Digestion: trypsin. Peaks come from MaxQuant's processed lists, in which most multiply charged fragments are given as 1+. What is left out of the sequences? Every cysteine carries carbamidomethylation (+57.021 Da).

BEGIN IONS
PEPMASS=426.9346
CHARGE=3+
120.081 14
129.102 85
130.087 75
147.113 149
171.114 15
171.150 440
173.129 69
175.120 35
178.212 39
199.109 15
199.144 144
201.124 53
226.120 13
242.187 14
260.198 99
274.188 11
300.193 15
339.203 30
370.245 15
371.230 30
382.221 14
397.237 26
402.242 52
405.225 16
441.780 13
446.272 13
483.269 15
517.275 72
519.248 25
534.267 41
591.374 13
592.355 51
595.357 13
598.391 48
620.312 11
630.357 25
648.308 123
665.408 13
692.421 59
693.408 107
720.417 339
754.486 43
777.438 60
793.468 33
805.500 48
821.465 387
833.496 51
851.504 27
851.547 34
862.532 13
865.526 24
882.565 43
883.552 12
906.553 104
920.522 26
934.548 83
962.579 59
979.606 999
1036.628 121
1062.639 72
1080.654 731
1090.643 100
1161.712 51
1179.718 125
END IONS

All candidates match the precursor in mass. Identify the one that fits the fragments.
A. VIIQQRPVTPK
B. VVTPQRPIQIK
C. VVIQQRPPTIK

B fits best.

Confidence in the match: 99%
Fragment ions: 129.102 = y1-H2O, 130.087 = y1-NH3, 147.113 = y1, 171.114 = int. TP-CO, 171.150 = a2, 173.129 = int. VT-CO, 199.109 = int. TP, 199.144 = b2, 201.124 = int. VT, 226.120 = int. PQ, 242.187 = y2-H2O, 260.198 = y2, 300.193 = b3, 339.203 = int. PIQ, 370.245 = y3-H2O, 371.230 = y3-NH3, 382.221 = int. PQR, 441.780 = y7++, 446.272 = b8++, 483.269 = int. TPQR, 592.355 = int. PQRPI, 598.391 = y5, 720.417 = int. PQRPIQ, 754.486 = y6, 865.526 = y7-NH3, 962.579 = y8-NH3, 979.606 = y8, 1062.639 = y9-H2O, 1080.654 = y9, 1161.712 = y10-H2O, 1179.718 = y10